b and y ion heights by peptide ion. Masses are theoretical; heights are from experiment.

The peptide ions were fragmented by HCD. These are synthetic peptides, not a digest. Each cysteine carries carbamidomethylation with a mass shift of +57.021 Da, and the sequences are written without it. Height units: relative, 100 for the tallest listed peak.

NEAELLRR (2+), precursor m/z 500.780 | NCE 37
175.119 : 100 [y1], 244.093 : 32 [b2], 279.198 : 15 [y4^2+], 315.130 : 15 [b3], 331.220 : 3 [y2], 343.719 : 4 [y5^2+], 379.238 : 35 [y6^2+], 443.759 : 12 [y7^2+],
444.173 : 7 [b4], 444.304 : 4 [y3], 557.257 : 1 [b5], 557.388 : 7 [y4], 686.431 : 6 [y5], 757.468 : 12 [y6], 826.442 : 9 [b7], 886.510 : 1 [y7]

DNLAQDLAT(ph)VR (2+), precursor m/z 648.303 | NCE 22
175.119 : 30 [y1], 230.077 : 74 [b2], 274.187 : 15 [y2], 343.161 : 78 [b3], 414.198 : 55 [b4], 441.708 : 5 [y7^2+], 455.201 : 33 [y3], 477.226 : 4 [y8^2+],
526.238 : 32 [y4], 533.768 : 21 [y9^2+], 542.257 : 15 [b5], 590.790 : 16 [y10^2+], 639.323 : 40 [y5], 657.284 : 10 [b6], 754.349 : 65 [y6], 770.368 : 12 [b7],
841.405 : 12 [b8], 882.408 : 47 [y7], 953.445 : 100 [y8], 1066.529 : 13 [y9], 1121.487 : 4 [b10]

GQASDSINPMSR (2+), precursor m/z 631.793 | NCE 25
175.119 : 5 [y1], 186.087 : 74 [b2], 257.124 : 41 [b3], 262.151 : 8 [y2], 344.156 : 12 [b4], 393.191 : 3 [y3], 459.183 : 10 [b5], 490.244 : 63 [y4],
539.253 : 14 [y10^2+], 546.215 : 4 [b6], 604.287 : 60 [y5], 659.299 : 11 [b7], 717.371 : 25 [y6], 773.342 : 10 [b8], 804.403 : 41 [y7], 919.430 : 43 [y8],
1006.462 : 79 [y9], 1077.499 : 100 [y10]

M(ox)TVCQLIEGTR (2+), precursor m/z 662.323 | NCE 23
175.119 : 8 [y1], 249.090 : 52 [b2], 276.167 : 3 [y2], 333.188 : 33 [y3], 348.159 : 36 [b3], 462.231 : 52 [y4], 488.748 : 9 [y8^2+], 508.189 : 9 [b4],
538.282 : 11 [y9^2+], 575.315 : 41 [y5], 588.806 : 2 [y10^2+], 636.248 : 7 [b5], 688.399 : 28 [y6], 749.332 : 13 [b6], 816.457 : 29 [y7], 862.416 : 14 [b7],
976.488 : 100 [y8], 991.459 : 9 [b8], 1048.480 : 2 [b9], 1075.556 : 44 [y9], 1149.528 : 3 [b10], 1176.604 : 7 [y10]

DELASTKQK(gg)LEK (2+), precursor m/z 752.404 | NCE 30
147.113 : 20 [y1], 245.077 : 100 [b2], 276.155 : 20 [y2], 358.161 : 63 [b3], 389.239 : 15 [y3], 429.198 : 22 [b4], 494.793 : 6 [y7^2+], 516.230 : 5 [b5],
538.309 : 23 [y8^2+], 573.828 : 39 [y9^2+], 630.370 : 66 [y10^2+], 631.377 : 14 [y4], 694.891 : 27 [y11^2+], 759.436 : 25 [y5], 873.431 : 11 [b8], 887.531 : 26 [y6],
988.579 : 33 [y7], 1075.611 : 76 [y8], 1115.569 : 6 [b9], 1146.648 : 63 [y9], 1228.653 : 15 [b10], 1259.732 : 7 [y10], 1357.696 : 7 [b11]

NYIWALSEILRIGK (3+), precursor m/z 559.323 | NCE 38
147.113 : 6 [y1], 204.134 : 13 [y2], 278.114 : 42 [b2], 317.218 : 9 [y3], 350.247 : 4 [y6^2+], 391.198 : 28 [b3], 414.769 : 2 [y7^2+], 458.285 : 12 [y8^2+],
473.319 : 18 [y4], 514.827 : 11 [y9^2+], 550.345 : 14 [y10^2+], 577.277 : 2 [b4], 586.404 : 41 [y5], 643.385 : 8 [y11^2+], 699.488 : 37 [y6], 699.927 : 2 [y12^2+],
828.530 : 33 [y7], 915.562 : 100 [y8], 1028.646 : 59 [y9], 1099.683 : 59 [y10], 1285.763 : 6 [y11]

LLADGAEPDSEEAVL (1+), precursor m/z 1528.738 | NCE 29
227.175 : 4 [b2], 298.213 : 2 [b3], 413.239 : 7 [b4], 431.250 : 1 [y4], 470.261 : 4 [b5], 541.298 : 12 [b6], 670.341 : 45 [b7], 767.393 : 3 [b8],
859.404 : 100 [y8], 882.420 : 9 [b9], 969.452 : 10 [b10], 988.447 : 9 [y9], 1098.495 : 19 [b11], 1116.505 : 2 [y11], 1227.538 : 18 [b12], 1231.532 : 2 [y12],
1298.575 : 24 [b13], 1302.570 : 4 [y13], 1397.643 : 19 [b14]

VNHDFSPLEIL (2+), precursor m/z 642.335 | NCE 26
132.102 : 9 [y1], 245.186 : 42 [y2], 351.178 : 1 [b3], 374.229 : 3 [y3], 399.182 : 13 [b7^2+], 455.725 : 14 [b8^2+], 466.204 : 3 [b4], 520.246 : 76 [b9^2+],
576.788 : 17 [b10^2+], 584.365 : 5 [y5], 613.273 : 8 [b5], 700.305 : 23 [b6], 797.358 : 1 [b7], 910.442 : 17 [b8], 1039.484 : 100 [b9], 1152.568 : 8 [b10]

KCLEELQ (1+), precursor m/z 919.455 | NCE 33
147.076 : 32 [y1], 260.160 : 34 [y2], 289.133 : 46 [b2], 389.203 : 6 [y3], 402.217 : 47 [b3], 531.260 : 48 [b4], 631.330 : 8 [y5], 660.302 : 79 [b5],
773.386 : 100 [b6], 791.360 : 9 [y6]

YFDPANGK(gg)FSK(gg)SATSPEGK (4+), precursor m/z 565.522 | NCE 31
147.113 : 12 [y1], 204.134 : 37 [y2], 215.618 : 4 [y4^2+], 311.139 : 29 [b2], 426.166 : 46 [b3], 430.230 : 72 [y4], 509.762 : 17 [y9^2+], 517.262 : 53 [y5],
523.219 : 17 [b4], 553.278 : 15 [y10^2+], 594.256 : 14 [b5], 611.974 : 51 [y16^3+], 618.309 : 88 [y6], 626.812 : 15 [y11^2+], 650.317 : 22 [y17^3+], 689.346 : 49 [y7],
747.881 : 17 [y12^2+], 776.378 : 100 [y8], 833.413 : 32 [y14^2+], 868.932 : 14 [y15^2+], 917.458 : 23 [y16^2+], 1105.548 : 9 [y10]

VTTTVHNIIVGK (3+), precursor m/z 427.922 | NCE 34
147.113 : 26 [y1], 201.123 : 25 [b2], 204.134 : 100 [y2], 303.203 : 55 [y3], 320.177 : 3 [b6^2+], 390.740 : 46 [y7^2+], 403.219 : 1 [b4], 416.287 : 19 [y4],
440.274 : 18 [y8^2+], 490.798 : 13 [y9^2+], 529.371 : 9 [y5], 541.322 : 16 [y10^2+], 591.846 : 9 [y11^2+], 643.414 : 27 [y6], 780.473 : 38 [y7], 879.541 : 10 [y8],
979.557 : 3 [b9], 980.589 : 8 [y9]

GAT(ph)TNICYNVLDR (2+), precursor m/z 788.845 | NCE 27
175.119 : 10 [y1], 290.146 : 11 [y2], 310.080 : 7 [b3], 403.230 : 22 [y3], 502.298 : 7 [y4], 525.170 : 6 [b5], 583.785 : 3 [y9^2+], 616.341 : 23 [y5],
638.255 : 6 [b6], 760.334 : 2 [y12^2+], 779.405 : 33 [y6], 939.435 : 100 [y7], 1052.519 : 41 [y8], 1166.562 : 37 [y9], 1267.610 : 11 [y10]

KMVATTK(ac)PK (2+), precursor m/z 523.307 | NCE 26
147.113 : 3 [y1], 244.166 : 34 [y2], 260.143 : 24 [b2], 359.211 : 22 [b3], 414.271 : 7 [y3], 430.248 : 12 [b4], 459.260 : 3 [y8^2+], 531.296 : 4 [b5],
616.366 : 28 [y5], 632.344 : 3 [b6], 687.404 : 61 [y6], 786.472 : 100 [y7], 802.449 : 15 [b7], 899.502 : 1 [b8], 917.512 : 79 [y8]